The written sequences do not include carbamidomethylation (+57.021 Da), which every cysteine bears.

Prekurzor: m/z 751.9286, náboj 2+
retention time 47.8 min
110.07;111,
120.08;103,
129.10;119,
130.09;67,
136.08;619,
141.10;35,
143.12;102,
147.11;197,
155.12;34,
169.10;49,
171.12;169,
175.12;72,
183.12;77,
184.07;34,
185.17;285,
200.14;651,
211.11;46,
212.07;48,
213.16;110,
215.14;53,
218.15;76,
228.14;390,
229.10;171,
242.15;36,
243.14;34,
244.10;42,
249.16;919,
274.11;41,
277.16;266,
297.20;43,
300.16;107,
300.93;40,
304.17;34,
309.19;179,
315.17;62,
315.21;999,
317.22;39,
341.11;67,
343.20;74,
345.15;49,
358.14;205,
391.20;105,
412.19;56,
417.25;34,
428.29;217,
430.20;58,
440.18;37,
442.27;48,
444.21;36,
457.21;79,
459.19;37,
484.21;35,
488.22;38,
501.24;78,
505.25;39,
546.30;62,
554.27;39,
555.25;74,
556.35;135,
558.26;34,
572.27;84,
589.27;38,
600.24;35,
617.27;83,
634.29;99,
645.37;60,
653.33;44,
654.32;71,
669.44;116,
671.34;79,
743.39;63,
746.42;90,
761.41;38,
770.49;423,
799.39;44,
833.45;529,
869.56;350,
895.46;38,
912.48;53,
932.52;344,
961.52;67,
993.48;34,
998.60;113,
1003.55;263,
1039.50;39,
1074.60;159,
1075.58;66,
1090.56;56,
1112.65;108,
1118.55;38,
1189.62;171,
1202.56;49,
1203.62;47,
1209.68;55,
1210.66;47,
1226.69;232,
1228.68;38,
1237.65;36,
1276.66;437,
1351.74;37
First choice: YINNEVTLQIPAK
Confidence: 99%
Could also be: none found
Calculated monoisotopic mass: 1501.8140 Da
Precursor mass error: +19.0 ppm
Share of listed intensity explained: 54%
Bond coverage: 11 of 12
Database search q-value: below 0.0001
Protein match: D-alanine--D-alanine ligase (ddl, A0A5F0MGW6)
Species: Carnobacterium divergens
Order not fixed by the main ion series: Y1-I2
Interpreted peaks: y1 at 147.11; y2 at 218.15; y3 at 315.21; y4 at 428.29; y5 at 556.35; y6 at 669.44; y7 at 770.49; y8 at 869.56; y9 at 998.60; y10 at 1112.65; y11 at 1226.69; b2 at 277.16; b3 at 391.20; b4 at 505.25; b5 at 634.29; y1-H2O at 129.10; y1-NH3 at 130.09; y2-H2O at 200.14; y3-H2O at 297.20; y11-NH3 at 1209.68; b4-NH3 at 488.22; b5-NH3 at 617.27; a2 at 249.16; int(PA-CO) at 141.10; int(PA) at 169.10; int(TL) at 215.14; int(NN) at 229.10; int(LQ) at 242.15; int(NE) at 244.10; int(TLQ) at 343.20; int(NNE) at 358.14; int(VTLQ) at 442.27; int(NEVT) at 444.21; int(NNEV) at 457.21; Imm-Y at 136.08
Another precursor seems to contribute: NLSDAAVSTVEIER (2+), giving y1 at 175.12; b2 at 228.14; y2 at 304.17; b3 at 315.17; y3 at 417.25; b4 at 430.20; b5 at 501.24; y4 at 546.30; b6 at 572.27; y5 at 645.37; b7 at 671.34; y6 at 746.42; y7 at 833.45; y8 at 932.52; y9 at 1003.55; y10 at 1074.60; y11 at 1189.62; y12 at 1276.66

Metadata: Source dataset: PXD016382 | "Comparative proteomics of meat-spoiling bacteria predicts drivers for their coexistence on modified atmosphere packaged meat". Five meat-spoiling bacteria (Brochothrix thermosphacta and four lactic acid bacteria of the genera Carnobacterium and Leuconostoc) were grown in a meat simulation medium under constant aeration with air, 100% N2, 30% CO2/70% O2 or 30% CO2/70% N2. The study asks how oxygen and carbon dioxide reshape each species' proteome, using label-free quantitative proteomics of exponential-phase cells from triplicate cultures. Recorded for this sample: material: bacterial cells; medium: meat simulation medium; time: exponential growth phase. enzyme=trypsin. Instrument = Q Exactive HF-X; fragmentation = HCD.